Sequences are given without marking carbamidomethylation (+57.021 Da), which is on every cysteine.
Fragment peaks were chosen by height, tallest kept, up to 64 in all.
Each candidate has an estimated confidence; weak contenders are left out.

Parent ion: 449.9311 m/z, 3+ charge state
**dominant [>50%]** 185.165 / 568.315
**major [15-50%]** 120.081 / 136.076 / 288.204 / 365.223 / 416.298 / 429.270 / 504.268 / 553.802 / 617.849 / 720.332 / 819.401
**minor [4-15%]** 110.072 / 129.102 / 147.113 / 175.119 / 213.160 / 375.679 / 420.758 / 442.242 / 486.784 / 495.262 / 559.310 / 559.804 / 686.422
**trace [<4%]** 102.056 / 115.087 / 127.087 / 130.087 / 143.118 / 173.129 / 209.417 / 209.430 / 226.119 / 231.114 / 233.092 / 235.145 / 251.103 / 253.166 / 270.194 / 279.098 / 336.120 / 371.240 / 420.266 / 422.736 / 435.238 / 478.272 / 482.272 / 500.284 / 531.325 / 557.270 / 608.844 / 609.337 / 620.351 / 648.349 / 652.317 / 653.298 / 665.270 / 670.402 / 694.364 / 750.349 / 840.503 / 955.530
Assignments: y1-H2O at 129.102, y1-NH3 at 130.087, immonium Y at 136.076, y1 at 147.113, a2 at 185.165, b2 at 213.160, internal-YD-CO at 251.103, internal-IR at 270.194, internal-YD at 279.098, internal-YDG at 336.120, y3 at 416.298, y7-H2O++ at 420.266, y7-NH3++ at 420.758, y7++ at 429.270, internal-DGIR at 442.242, y8-NH3++ at 478.272, y8++ at 486.784, y4 at 531.325, y9-H2O++ at 559.310, y9-NH3++ at 559.804, y9++ at 568.315, y10-H2O++ at 608.844, y10-NH3++ at 609.337, y10++ at 617.849, y5-NH3 at 670.402, y7-NH3 at 840.503, y8-NH3 at 955.530
Candidate peptides:
1. LVYDGIRDIRK - confident
Elemental formula: C60H102N18O17
Intensity explained: 59%
Protein's organism: Homo sapiens
Neutral mass: 1346.771 Da

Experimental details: Species sampled: Homo sapiens. The sample: material: stimulated saliva; extract: LysC and trypsin digest; method: nano-LC C18 reversed phase, Q Exactive HF, top12 DDA HCD. The enzyme used for digestion was trypsin. Fragmentation = HCD.